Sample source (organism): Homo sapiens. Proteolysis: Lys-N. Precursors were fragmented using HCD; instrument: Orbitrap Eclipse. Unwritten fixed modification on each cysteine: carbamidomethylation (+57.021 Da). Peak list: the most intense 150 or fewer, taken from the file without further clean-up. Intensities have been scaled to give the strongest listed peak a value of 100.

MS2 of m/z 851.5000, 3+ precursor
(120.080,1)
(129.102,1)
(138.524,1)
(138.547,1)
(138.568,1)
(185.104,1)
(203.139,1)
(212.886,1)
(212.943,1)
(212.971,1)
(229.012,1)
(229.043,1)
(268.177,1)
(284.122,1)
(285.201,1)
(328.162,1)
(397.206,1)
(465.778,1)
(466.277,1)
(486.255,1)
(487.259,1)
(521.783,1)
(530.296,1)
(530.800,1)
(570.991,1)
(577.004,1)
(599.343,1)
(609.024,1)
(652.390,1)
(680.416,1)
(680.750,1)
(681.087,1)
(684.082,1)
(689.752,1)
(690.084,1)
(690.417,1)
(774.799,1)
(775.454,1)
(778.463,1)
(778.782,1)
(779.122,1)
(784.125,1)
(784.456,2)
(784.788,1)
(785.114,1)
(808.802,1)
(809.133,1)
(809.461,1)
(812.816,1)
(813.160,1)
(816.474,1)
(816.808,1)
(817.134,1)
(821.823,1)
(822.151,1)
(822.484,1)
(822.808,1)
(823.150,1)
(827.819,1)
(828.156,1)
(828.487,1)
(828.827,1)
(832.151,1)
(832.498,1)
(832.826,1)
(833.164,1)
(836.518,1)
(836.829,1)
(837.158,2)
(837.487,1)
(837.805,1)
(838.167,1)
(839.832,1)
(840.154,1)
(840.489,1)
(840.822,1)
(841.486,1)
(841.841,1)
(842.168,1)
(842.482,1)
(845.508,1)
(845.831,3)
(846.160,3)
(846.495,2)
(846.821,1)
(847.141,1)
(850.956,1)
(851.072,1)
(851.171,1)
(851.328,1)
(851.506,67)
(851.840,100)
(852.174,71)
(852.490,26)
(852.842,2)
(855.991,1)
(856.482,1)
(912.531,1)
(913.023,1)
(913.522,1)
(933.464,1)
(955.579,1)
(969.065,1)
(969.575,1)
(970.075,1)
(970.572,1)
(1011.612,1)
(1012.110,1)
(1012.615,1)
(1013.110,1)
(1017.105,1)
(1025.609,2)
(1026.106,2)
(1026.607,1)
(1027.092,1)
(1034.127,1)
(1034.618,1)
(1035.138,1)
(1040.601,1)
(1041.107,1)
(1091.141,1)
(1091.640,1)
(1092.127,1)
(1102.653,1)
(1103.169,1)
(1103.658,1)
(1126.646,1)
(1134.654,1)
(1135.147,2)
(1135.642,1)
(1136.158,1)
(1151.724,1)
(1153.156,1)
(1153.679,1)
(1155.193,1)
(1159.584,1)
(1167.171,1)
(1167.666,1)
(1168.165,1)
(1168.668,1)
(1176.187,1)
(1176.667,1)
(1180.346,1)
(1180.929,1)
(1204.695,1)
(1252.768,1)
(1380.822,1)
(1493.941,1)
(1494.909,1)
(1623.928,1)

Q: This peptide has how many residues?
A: It contains 23 residues.

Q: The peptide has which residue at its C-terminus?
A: It is alanine (A).

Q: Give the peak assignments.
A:
ion	m/z
y2	203.139
b2-NH3	268.177
internal-PGE	284.122
b2	285.201
internal-LPGE	397.206
b8++	465.778
b8++ iso1	466.277
y5	486.255
y5 iso1	487.259
b9-NH3++	521.783
b9++	530.296
b9++ iso1	530.800
y6	599.343
y22+++	808.802
y22+++ iso1	809.133
y22+++ iso2	809.461
parent-H2O+++	845.508
parent-NH3+++	845.831
parent-NH3+++ iso1	846.160
parent-NH3+++ iso2	846.495
parent+++	851.506
parent+++ iso1	851.840
parent+++ iso2	852.174
b15-NH3++	855.991
b8-H2O	912.531
b17-NH3++	969.065
b17-NH3++ iso1	969.575
b17-NH3++ iso2	970.075
b17-NH3++ iso3	970.572
b18-NH3++	1025.609
b18-NH3++ iso1	1026.106
b18-NH3++ iso2	1026.607
b18++	1034.127
y19++	1040.601
y19++ iso1	1041.107
y20++	1091.141
y20++ iso1	1091.640
b20-NH3++	1102.653
y21++	1134.654
y21++ iso1	1135.147
y21++ iso2	1135.642
y11	1151.724
b21-NH3++	1167.171
b21-NH3++ iso1	1167.666
b21-NH3++ iso2	1168.165
b21-NH3++ iso3	1168.668
y12	1252.768
y13	1380.822

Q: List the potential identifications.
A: {"KRSTITSREIQTAVRLLLPGELA": "confident, 99%"}